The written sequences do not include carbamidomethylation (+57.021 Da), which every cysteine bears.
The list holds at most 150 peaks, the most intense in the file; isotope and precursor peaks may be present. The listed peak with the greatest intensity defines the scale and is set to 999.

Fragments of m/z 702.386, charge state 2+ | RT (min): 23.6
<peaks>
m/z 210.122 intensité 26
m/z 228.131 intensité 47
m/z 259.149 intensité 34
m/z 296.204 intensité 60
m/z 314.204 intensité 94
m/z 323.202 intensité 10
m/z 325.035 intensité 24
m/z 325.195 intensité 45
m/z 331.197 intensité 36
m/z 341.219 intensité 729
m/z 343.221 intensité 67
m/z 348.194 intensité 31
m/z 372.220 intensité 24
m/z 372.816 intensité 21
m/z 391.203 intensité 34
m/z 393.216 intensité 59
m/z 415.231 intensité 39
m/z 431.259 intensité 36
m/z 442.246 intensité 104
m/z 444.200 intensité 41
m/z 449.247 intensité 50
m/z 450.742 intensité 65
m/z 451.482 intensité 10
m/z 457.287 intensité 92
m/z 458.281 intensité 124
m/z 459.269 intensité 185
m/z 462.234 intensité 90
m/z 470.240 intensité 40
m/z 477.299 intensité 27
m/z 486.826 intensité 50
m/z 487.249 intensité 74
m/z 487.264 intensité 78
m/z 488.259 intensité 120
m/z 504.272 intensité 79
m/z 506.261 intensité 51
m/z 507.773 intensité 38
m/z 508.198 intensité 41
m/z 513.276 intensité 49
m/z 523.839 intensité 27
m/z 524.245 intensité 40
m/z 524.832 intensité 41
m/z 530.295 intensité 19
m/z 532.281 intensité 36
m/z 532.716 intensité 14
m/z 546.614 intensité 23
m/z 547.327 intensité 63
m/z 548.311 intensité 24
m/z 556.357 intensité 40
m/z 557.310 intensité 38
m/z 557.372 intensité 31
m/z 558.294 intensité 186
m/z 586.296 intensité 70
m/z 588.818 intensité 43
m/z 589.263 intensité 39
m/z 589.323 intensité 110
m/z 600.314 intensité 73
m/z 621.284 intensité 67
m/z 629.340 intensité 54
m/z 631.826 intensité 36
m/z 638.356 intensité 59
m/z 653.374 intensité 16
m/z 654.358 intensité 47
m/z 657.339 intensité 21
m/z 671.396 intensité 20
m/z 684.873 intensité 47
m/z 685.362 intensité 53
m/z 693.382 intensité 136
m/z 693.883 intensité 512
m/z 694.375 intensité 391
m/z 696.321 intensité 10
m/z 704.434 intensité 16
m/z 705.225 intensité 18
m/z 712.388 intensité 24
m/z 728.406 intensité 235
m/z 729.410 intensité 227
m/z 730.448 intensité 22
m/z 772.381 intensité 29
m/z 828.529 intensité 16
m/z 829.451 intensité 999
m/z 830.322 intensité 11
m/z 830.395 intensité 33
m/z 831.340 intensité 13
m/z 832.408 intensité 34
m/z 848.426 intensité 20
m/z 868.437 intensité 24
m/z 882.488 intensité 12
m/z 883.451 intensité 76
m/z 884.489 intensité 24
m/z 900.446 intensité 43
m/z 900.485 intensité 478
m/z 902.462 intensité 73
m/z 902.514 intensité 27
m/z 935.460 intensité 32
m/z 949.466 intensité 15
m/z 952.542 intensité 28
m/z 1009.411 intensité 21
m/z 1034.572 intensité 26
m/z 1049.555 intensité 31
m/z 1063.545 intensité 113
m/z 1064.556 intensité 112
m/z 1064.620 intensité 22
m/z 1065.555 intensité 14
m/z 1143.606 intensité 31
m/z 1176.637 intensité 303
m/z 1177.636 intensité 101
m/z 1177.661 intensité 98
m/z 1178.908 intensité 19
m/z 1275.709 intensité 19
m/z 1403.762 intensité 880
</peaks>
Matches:
1. QVLYATGDVGRPK, near certain
Modified residues: none
Explained intensity: 61%
Backbone bonds with an ion: 10 of 12
From protein: Molybdopterin-synthase adenylyltransferase (moeB, A0A0H3CDC0)
Stretches of unproven order: G10-P12
Assigned peaks:
b2-H2O: 210.122
b2: 228.131
b3-H2O: 323.202
b3: 341.219
internal LYA: 348.194
y8++: 415.231
y9++: 450.742
y4: 457.287
b4-NH3: 487.249
b4: 504.272
y10++: 532.281
y5: 556.357
b5-H2O: 557.310
b5-NH3: 558.294
y11++: 588.818
b12++: 629.340
y12++: 638.356
y6-H2O: 653.374
y6-NH3: 654.358
y6: 671.396
prec-H2O++: 693.382
prec-NH3++: 693.883
y7: 728.406
y8: 829.451
b8-H2O: 830.395
b8: 848.426
y9-H2O: 882.488
y9-NH3: 883.451
y9: 900.485
y10: 1063.545
y10 13C: 1064.556
y10 13C2: 1065.555
y11: 1176.637
y11 13C: 1177.636
y12: 1275.709
prec: 1403.762

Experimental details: organism=Caulobacter vibrioides NA1000. Protease for the digest: trypsin. Mass spectrometer: timsTOF Pro.